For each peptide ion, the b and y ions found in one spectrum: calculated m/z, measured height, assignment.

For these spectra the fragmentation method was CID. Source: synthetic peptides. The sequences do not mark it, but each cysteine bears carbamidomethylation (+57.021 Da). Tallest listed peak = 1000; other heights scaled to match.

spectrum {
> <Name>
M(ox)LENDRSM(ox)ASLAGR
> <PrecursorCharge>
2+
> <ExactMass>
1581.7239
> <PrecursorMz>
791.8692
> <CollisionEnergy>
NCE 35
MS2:
1435.696=7 <y13>
1408.620=54 <b13>
1351.598=27 <b12>
1280.561=56 <b11>
1193.569=9 <y11>
1167.477=22 <b10>
1080.445=41 <b9>
1079.526=10 <y10>
1009.408=33 <b8>
964.499=177 <y9>
862.372=21 <b7>
808.398=79 <y8>
775.340=122 <b6>
721.366=66 <y7>
718.352=81 <y13++>
676.303=31 <b12++>
661.810=60 <y12++>
640.784=18 <b11++>
619.239=263 <b5>
597.288=489 <y11++>
584.242=25 <b10++>
574.331=91 <y6>
540.726=64 <b9++>
540.267=64 <y10++>
505.208=22 <b8++>
504.212=35 <b4>
503.294=87 <y5>
482.753=1000 <y9++>
416.262=73 <y4>
404.703=12 <y8++>
390.169=52 <b3>
361.187=9 <y7++>
303.178=43 <y3>
261.127=22 <b2>
232.140=6 <y2>
}

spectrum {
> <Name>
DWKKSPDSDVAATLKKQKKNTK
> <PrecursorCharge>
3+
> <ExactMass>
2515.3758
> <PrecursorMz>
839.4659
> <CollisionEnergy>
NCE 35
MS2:
1659.975=7 <y15>
1642.844=6 <b15>
1514.749=8 <b14>
1457.916=7 <y13>
1401.664=4 <b13>
1358.848=5 <y12>
1300.617=13 <b12>
1287.811=9 <y11>
1229.580=5 <b11>
1216.774=13 <y10>
1201.182=1 <y21++>
1185.642=16 <b21++>
1158.543=3 <b10>
1115.726=10 <y9>
1108.142=83 <y20++>
1078.097=57 <b19++>
1059.474=32 <b9>
1044.095=747 <y19++>
1014.050=61 <b18++>
1002.642=53 <y8>
980.047=1000 <y18++>
950.002=26 <b17++>
944.447=10 <b8>
936.531=538 <y17++>
888.005=49 <y16++>
885.973=31 <b16++>
874.547=87 <y7>
857.415=26 <b7>
830.491=224 <y15++>
786.975=15 <y14++>
746.452=84 <y6>
742.388=31 <b6>
729.462=123 <y13++>
701.336=25 <b13++>
650.812=20 <b12++>
645.336=93 <b5>
644.409=20 <y11++>
618.393=17 <y5>
615.293=10 <b11++>
579.775=4 <b10++>
558.367=79 <y9++>
558.303=79 <b4>
530.241=15 <b9++>
501.825=16 <y8++>
490.298=41 <y4>
430.208=39 <b3>
429.211=7 <b7++>
362.203=27 <y3>
323.171=5 <b5++>
302.114=26 <b2>
248.160=2 <y2>
}

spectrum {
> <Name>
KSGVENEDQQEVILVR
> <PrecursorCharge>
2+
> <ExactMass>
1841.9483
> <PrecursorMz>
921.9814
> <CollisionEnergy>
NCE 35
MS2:
1714.861=74 <y15>
1668.844=168 <b15>
1627.829=143 <y14>
1570.807=95 <y13>
1569.776=48 <b14>
1471.739=250 <y12>
1456.691=219 <b13>
1343.607=575 <b12>
1342.696=583 <y11>
1244.539=163 <b11>
1228.653=326 <y10>
1115.496=150 <b10>
1099.611=602 <y9>
987.438=102 <b9>
984.584=917 <y8>
859.379=1000 <b8>
857.934=258 <y15++>
856.525=244 <y7>
814.418=127 <y14++>
785.907=59 <y13++>
744.352=213 <b7>
736.373=52 <y12++>
728.466=449 <y6>
672.307=33 <b12++>
615.310=86 <b6>
599.424=427 <y5>
558.252=54 <b10++>
550.309=5 <y9++>
501.267=228 <b5>
500.355=464 <y4>
494.223=9 <b9++>
430.193=25 <b8++>
387.271=460 <y3>
372.224=85 <b4>
274.187=56 <y2>
273.156=6 <b3>
}

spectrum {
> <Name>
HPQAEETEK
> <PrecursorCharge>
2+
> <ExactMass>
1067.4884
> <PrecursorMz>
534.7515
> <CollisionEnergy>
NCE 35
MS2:
931.437=224 <y8>
922.390=39 <b8>
834.384=204 <y7>
706.325=112 <y6>
692.300=81 <b6>
563.257=86 <b5>
506.246=31 <y4>
466.222=1000 <y8++>
417.696=8 <y7++>
397.177=6 <b7++>
377.203=18 <y3>
363.178=23 <b3>
282.132=9 <b5++>
276.155=46 <y2>
235.119=220 <b2>
217.611=7 <b4++>
}

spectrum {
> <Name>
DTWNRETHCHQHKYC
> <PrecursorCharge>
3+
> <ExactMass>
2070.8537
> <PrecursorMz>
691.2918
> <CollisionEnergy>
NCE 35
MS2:
1602.661=3 <b12>
1465.603=27 <b11>
1399.563=1 <y10>
1337.544=27 <b10>
1270.520=1 <y9>
1200.485=52 <b9>
1169.473=11 <y8>
1040.454=180 <b8>
1032.414=66 <y7>
947.414=114 <b14++>
928.397=145 <y13++>
903.396=116 <b7>
872.383=164 <y6>
865.882=1000 <b13++>
835.357=106 <y12++>
802.348=584 <b6>
801.834=225 <b12++>
778.336=53 <y11++>
735.324=79 <y5>
733.305=335 <b11++>
700.285=31 <y10++>
673.305=139 <b5>
669.276=208 <b10++>
635.764=416 <y9++>
607.266=207 <y4>
600.746=167 <b9++>
585.240=56 <y8++>
520.731=78 <b8++>
517.204=131 <b4>
516.711=88 <y7++>
470.207=173 <y3>
452.201=14 <b7++>
436.695=65 <y6++>
403.161=9 <b3>
401.678=8 <b6++>
368.166=14 <y5++>
342.112=335 <y2>
337.156=3 <b5++>
304.136=3 <y4++>
217.082=7 <b2>
}

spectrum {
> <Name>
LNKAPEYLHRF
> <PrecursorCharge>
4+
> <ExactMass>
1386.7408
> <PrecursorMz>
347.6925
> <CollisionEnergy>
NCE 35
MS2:
961.489=1 <y7>
864.436=1 <y6>
816.425=1 <b7>
735.394=9 <y5>
653.362=1 <b6>
580.814=4 <y9++>
572.330=14 <y4>
524.319=1 <b5>
516.767=80 <y8++>
481.248=178 <y7++>
465.258=1 <b8++>
459.246=30 <y3>
432.722=27 <y6++>
427.266=26 <b4>
425.560=1000 <y10+++>
408.716=52 <b7++>
408.228=52 <b10+++>
387.545=140 <y9+++>
368.200=29 <y5++>
356.229=8 <b3>
356.194=8 <b9+++>
327.184=11 <b6++>
322.187=11 <y2>
321.168=97 <y7+++>
286.669=21 <y4++>
262.663=4 <b5++>
245.803=1 <y5+++>
230.127=11 <y3++>
228.134=13 <b2>
214.137=16 <b4++>
191.448=13 <y4+++>
178.618=1 <b3++>
166.086=15 <y1>
153.754=1 <y3+++>
}

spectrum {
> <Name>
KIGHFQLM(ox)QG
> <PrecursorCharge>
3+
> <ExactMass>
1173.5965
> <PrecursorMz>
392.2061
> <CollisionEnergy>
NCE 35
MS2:
971.513=1 <b8>
824.478=2 <b7>
739.344=1 <y6>
711.394=4 <b6>
592.276=1 <y5>
583.335=6 <b5>
550.289=344 <b9++>
523.758=15 <y9++>
486.260=1000 <b8++>
467.216=5 <y8++>
464.217=3 <y4>
436.267=14 <b4>
412.742=270 <b7++>
356.200=41 <b6++>
351.133=13 <y3>
299.208=2 <b3>
292.171=6 <b5++>
242.186=6 <b2>
218.637=6 <b4++>
204.098=63 <y2>
150.108=1 <b3++>
}

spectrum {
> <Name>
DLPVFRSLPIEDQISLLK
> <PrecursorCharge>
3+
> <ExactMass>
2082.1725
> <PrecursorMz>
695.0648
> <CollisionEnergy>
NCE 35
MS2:
1855.069=1 <y16>
1710.906=1 <b15>
1382.731=1 <b12>
1355.778=1 <y12>
1268.746=2 <y11>
1267.704=2 <b11>
1155.662=156 <y10>
1138.662=7 <b10>
1058.609=18 <y9>
1025.578=2 <b9>
984.580=2 <y17++>
969.041=140 <b17++>
945.525=69 <y8>
928.525=1000 <b8>
912.499=47 <b16++>
879.512=66 <y15++>
855.957=42 <b15++>
829.977=112 <y14++>
816.483=62 <y7>
815.441=26 <b7>
812.441=80 <b14++>
756.443=52 <y13++>
755.899=52 <b13++>
728.409=15 <b6>
701.456=15 <y6>
678.393=44 <y12++>
634.877=54 <y11++>
634.356=54 <b11++>
578.335=258 <y10++>
573.397=31 <y5>
572.308=10 <b5>
569.835=31 <b10++>
529.808=7 <y9++>
513.293=35 <b9++>
473.266=14 <y8++>
464.766=127 <b8++>
460.313=68 <y4>
425.239=10 <b4>
408.745=22 <y7++>
408.224=22 <b7++>
373.281=21 <y3>
326.171=7 <b3>
287.202=1 <y5++>
260.197=12 <y2>
229.118=30 <b2>
}

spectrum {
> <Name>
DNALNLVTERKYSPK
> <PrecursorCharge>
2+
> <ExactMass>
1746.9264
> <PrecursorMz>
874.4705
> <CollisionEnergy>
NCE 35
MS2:
1601.828=52 <b14>
1518.864=2 <y13>
1504.775=128 <b13>
1447.827=9 <y12>
1417.743=109 <b12>
1334.743=78 <y11>
1254.680=136 <b11>
1220.700=75 <y10>
1126.585=95 <b10>
1107.616=120 <y9>
1008.547=148 <y8>
970.484=19 <b9>
907.500=28 <y7>
841.441=205 <b8>
816.957=1000 <y14++>
801.418=224 <b14++>
778.457=143 <y6>
759.936=356 <y13++>
752.891=298 <b13++>
740.394=61 <b7>
724.417=108 <y12++>
709.375=116 <b12++>
667.875=78 <y11++>
641.325=65 <b6>
622.356=33 <y5>
554.311=42 <y9++>
528.241=70 <b5>
494.261=125 <y4>
454.253=13 <y7++>
414.198=35 <b4>
331.198=60 <y3>
301.114=45 <b3>
244.166=2 <y2>
}

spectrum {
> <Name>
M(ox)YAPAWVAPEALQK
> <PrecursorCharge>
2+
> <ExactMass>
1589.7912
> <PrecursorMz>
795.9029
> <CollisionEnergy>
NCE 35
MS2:
1444.693=31 <b13>
1443.763=2 <y13>
1316.634=24 <b12>
1280.700=73 <y12>
1209.663=1000 <y11>
1203.550=20 <b11>
1132.513=12 <b10>
1112.610=19 <y10>
1041.573=137 <y9>
1003.471=4 <b9>
906.418=194 <b8>
855.493=260 <y8>
835.381=292 <b7>
756.425=444 <y7>
736.312=148 <b6>
685.388=285 <y6>
640.854=101 <y12++>
605.335=102 <y11++>
588.335=5 <y5>
550.233=57 <b5>
521.290=4 <y9++>
479.196=6 <b4>
459.293=14 <y4>
388.255=13 <y3>
382.143=386 <b3>
378.716=1 <y7++>
311.106=216 <b2>
275.171=9 <y2>
}

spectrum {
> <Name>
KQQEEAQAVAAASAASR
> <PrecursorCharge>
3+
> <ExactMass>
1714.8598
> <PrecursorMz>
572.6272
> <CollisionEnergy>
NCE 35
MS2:
1331.655=1 <y14>
1154.580=2 <b11>
1083.543=14 <b10>
1012.506=49 <b9>
1002.533=2 <y11>
913.437=97 <b8>
874.474=31 <y10>
842.400=19 <b7>
803.437=49 <y9>
794.390=14 <y16++>
771.381=297 <b16++>
730.360=8 <y15++>
727.865=949 <b15++>
714.342=75 <b6>
704.369=454 <y8>
692.347=414 <b14++>
666.331=6 <y14++>
656.828=628 <b13++>
643.305=45 <b5>
633.331=510 <y7>
613.312=683 <b12++>
601.810=12 <y13++>
577.794=110 <b11++>
562.294=599 <y6>
542.275=1000 <b10++>
537.289=22 <y12++>
514.262=59 <b4>
506.757=453 <b9++>
491.257=726 <y5>
457.222=167 <b8++>
437.741=19 <y10++>
421.704=28 <b7++>
404.225=648 <y4>
385.219=14 <b3>
357.674=7 <b6++>
352.688=53 <y8++>
333.188=588 <y3>
322.156=1 <b5++>
317.169=3 <y7++>
281.651=1 <y6++>
262.151=307 <y2>
257.635=7 <b4++>
257.161=7 <b2>
246.132=8 <y5++>
193.113=1 <b3++>
175.119=47 <y1>
167.098=1 <y3++>
}

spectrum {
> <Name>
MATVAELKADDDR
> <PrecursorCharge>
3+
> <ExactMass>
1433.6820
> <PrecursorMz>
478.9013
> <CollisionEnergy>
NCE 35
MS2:
1145.551=1 <b11>
1131.564=1 <y10>
1032.496=2 <y9>
961.458=1 <y8>
915.497=1 <b9>
844.460=3 <b8>
832.416=3 <y7>
719.332=8 <y6>
716.365=10 <b7>
652.328=908 <y12++>
630.792=11 <b12++>
616.810=1000 <y11++>
603.281=17 <b6>
591.237=66 <y5>
573.279=3 <b11++>
566.286=177 <y10++>
520.200=18 <y4>
516.751=467 <y9++>
515.766=6 <b10++>
481.233=10 <y8++>
474.238=1 <b5>
422.733=14 <b8++>
416.712=311 <y7++>
403.201=15 <b4>
360.170=15 <y6++>
304.133=39 <b3>
296.122=8 <y5++>
290.146=256 <y2>
203.090=129 <y3++>
203.085=129 <b2>
175.119=113 <y1>
}

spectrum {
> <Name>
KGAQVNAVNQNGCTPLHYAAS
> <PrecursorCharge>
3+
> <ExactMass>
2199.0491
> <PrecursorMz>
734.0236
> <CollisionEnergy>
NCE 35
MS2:
1539.733=2 <b15>
1442.681=2 <b14>
1341.633=5 <b13>
1190.526=51 <y11>
1181.602=8 <b12>
1124.581=31 <b11>
1076.483=38 <y10>
1048.010=309 <b20++>
1036.484=210 <y20++>
1019.461=36 <y9>
1012.492=1000 <b19++>
1010.538=52 <b10>
976.973=94 <b18++>
972.455=121 <y18++>
908.426=52 <y17++>
895.442=131 <b17++>
882.479=88 <b9>
859.431=129 <y8>
858.892=37 <y16++>
826.912=93 <b16++>
801.870=35 <y15++>
770.370=85 <b15++>
768.436=132 <b8>
766.352=49 <y14++>
758.383=131 <y7>
721.844=652 <b14++>
671.320=232 <b13++>
669.368=333 <b7>
661.330=103 <y6>
598.331=58 <b6>
595.767=120 <y11++>
591.305=146 <b12++>
562.794=155 <b11++>
548.246=69 <y5>
538.745=47 <y10++>
510.234=67 <y9++>
505.773=77 <b10++>
484.288=57 <b5>
430.219=32 <y8++>
411.187=38 <y4>
385.219=20 <b4>
335.188=19 <b7++>
331.169=10 <y6++>
274.627=2 <y5++>
257.161=9 <b3>
248.124=17 <y3>
}